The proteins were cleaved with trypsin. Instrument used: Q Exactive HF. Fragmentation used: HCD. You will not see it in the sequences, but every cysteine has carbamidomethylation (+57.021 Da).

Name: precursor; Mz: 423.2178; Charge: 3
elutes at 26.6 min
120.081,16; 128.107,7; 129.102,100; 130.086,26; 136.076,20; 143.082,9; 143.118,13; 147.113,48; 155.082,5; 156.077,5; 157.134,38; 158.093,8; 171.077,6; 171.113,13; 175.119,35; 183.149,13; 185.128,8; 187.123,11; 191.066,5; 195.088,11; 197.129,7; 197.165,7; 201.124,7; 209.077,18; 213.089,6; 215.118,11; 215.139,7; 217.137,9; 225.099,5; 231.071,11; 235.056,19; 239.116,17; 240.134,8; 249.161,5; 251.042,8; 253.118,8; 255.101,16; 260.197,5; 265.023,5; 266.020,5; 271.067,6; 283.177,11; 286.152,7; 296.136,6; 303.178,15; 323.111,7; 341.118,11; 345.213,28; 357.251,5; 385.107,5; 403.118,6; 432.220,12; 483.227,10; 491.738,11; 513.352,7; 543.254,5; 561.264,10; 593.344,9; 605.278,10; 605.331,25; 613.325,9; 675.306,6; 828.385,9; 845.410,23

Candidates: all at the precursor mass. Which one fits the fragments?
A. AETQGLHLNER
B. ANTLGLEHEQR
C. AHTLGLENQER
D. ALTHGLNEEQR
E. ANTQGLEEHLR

D = ALTHGLNEEQR. b and y ions that find a matching peak: 1 for A, 3 for B, 5 for C, 9 for D and 1 for E.

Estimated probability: 0.99
Identified fragments: y1 at 175.119 | y2 at 303.178 | y3 at 432.220 | y4 at 561.264 | y5 at 675.306 | y7 at 845.410 | y8++ at 491.738 | b2 at 185.128 | b6 at 593.344 | y1-NH3 at 158.093 | y2-NH3 at 286.152 | y4-H2O at 543.254 | y7-NH3 at 828.385 | y8-NH3++ at 483.227 | a2 at 157.134 | int(THG) at 296.136